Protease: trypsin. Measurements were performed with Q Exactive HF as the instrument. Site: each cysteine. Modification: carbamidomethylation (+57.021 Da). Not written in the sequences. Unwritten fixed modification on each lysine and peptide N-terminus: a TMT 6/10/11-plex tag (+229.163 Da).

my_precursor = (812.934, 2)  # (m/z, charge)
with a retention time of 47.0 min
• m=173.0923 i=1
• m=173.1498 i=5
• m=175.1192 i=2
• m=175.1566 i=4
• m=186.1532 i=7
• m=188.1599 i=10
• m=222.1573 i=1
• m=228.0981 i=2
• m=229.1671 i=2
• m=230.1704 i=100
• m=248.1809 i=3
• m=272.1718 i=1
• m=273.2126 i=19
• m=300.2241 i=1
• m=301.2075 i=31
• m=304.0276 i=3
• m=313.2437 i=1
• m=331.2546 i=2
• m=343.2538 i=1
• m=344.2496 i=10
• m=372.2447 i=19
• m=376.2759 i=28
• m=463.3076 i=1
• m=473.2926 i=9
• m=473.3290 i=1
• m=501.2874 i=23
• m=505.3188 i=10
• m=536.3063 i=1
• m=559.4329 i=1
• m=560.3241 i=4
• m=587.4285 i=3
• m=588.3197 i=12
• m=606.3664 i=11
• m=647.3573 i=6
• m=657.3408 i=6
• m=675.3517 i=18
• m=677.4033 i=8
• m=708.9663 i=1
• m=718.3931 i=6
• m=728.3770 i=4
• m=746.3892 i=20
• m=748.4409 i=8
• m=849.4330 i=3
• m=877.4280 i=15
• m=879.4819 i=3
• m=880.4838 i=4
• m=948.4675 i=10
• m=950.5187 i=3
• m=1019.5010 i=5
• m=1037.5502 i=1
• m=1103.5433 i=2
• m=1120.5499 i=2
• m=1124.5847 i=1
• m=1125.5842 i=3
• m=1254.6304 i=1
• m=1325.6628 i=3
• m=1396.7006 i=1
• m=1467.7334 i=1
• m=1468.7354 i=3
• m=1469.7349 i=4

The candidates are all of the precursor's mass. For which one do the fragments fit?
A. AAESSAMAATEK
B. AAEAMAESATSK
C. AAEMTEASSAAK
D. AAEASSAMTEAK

Choice A (AAESSAMAATEK).

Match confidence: 0.99
Peak identities: 173.0923 AT internal; 230.1704 tag ion; 273.2126 a1; 301.2075 b1; 344.2496 a2; 372.2447 b2; 376.2759 y1; 473.2926 a3; 501.2874 b3; 505.3188 y2; 560.3241 a4; 588.3197 b4; 606.3664 y3; 647.3573 a5; 657.3408 b5-H2O; 675.3517 b5; 677.4033 y4; 718.3931 a6; 728.3770 b6-H2O; 746.3892 b6; 748.4409 y5; 849.4330 a7; 877.4280 b7; 879.4819 y6; 948.4675 b8; 950.5187 y7; 1019.5010 b9; 1037.5502 y8; 1120.5499 b10; 1124.5847 y9